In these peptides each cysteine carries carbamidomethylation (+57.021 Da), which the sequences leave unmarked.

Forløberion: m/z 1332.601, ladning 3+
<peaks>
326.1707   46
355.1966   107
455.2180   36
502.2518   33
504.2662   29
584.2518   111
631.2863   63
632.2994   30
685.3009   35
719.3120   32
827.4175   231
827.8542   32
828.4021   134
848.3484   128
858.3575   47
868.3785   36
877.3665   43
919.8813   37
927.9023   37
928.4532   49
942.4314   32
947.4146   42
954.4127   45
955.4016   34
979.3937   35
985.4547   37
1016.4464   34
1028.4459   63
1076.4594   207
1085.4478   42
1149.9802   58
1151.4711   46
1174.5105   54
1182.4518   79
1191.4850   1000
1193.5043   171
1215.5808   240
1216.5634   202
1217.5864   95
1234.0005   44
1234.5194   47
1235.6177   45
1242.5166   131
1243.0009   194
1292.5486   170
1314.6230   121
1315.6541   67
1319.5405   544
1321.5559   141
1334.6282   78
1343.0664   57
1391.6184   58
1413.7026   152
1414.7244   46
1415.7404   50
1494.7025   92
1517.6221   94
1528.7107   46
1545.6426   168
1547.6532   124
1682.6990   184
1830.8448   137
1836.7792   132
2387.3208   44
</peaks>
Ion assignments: b10 = 1191.4850, b11 = 1319.5405, y11 = 1215.5808, y7 = 827.4175, b9 = 1076.4594, b14 = 1682.6990, b13 = 1545.6426, y13 = 1413.7026, b16-H2O = 1836.7792, b22^2 = 1242.5166, b7 = 848.3484, y12 = 1314.6230, PVEEE internal = 584.2518, y3-H2O = 355.1966, y23-NH3^2 = 1217.5864, y5 = 631.2863, y8 = 928.4532, PVE internal = 326.1707, b17-H2O^2 = 954.4127, b22-NH3^2 = 1234.0005, b15^2 = 877.3665, b8 = 947.4146, b16^2 = 927.9023, b15-H2O^2 = 868.3785, y4 = 502.2518, b6 = 719.3120
ID: FADDRNEVEDQPEHATAENEEGVVVGTETPVEEEPK
How sure: almost certain, 99%
Other possibilities: -
Monoisotopic mass: 3994.7828 Da | Intensity explained: 59% | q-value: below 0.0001 | Precursor neutral mass: 3994.781 Da | Residues the ladder does not order: F1-N6, P12-E13, A17-G22, G26-E28, P30-V31, E33-K36

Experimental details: Taxon: Schistosoma mansoni. Digest: trypsin.